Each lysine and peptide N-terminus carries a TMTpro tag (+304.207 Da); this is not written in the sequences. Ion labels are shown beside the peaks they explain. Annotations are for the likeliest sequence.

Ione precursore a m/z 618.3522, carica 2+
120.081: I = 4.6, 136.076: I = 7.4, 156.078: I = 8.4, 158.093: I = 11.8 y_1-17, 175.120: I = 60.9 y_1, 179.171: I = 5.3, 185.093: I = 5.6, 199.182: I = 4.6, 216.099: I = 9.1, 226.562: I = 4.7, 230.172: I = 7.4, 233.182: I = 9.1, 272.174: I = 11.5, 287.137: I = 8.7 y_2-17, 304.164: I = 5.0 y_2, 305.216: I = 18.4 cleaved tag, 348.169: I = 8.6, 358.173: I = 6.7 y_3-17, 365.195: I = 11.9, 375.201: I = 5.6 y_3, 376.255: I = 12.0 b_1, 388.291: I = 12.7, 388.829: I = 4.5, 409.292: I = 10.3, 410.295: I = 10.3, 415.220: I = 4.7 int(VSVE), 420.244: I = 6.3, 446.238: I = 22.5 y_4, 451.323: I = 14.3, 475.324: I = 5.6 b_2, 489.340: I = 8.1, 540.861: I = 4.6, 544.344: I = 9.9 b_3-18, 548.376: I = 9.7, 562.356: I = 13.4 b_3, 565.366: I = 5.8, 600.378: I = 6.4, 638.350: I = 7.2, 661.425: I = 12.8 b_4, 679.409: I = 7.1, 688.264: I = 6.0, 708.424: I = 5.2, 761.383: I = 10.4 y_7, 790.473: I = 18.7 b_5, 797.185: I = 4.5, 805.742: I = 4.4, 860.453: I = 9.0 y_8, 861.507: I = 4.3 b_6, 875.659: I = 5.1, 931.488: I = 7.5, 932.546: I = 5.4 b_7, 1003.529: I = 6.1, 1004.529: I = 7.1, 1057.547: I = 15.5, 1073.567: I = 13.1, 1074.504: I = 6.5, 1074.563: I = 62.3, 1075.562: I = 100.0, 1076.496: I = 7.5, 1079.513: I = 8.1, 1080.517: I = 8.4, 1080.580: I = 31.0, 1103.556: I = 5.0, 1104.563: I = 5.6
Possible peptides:
- AVSVEAAER (confident, 99%)
Mods: only the fixed ones
Chemical formula: C46[13C]7H91N13[15N]2O18
Theoretical neutral mass: 1234.6842 Da
Precursor mass error: +4.6 ppm
Intensity explained: 32%
From protein: SRC kinase signaling inhibitor 1 (Srcin1, Q9QWI6)

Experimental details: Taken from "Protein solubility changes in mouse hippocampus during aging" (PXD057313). Source organism: Mus musculus. Sample conditions: run type: fraction series; material: hippocampus; fraction: 27. The peptides come from proteins digested with trypsin. How were the spectra acquired? On Orbitrap Exploris 480, using HCD.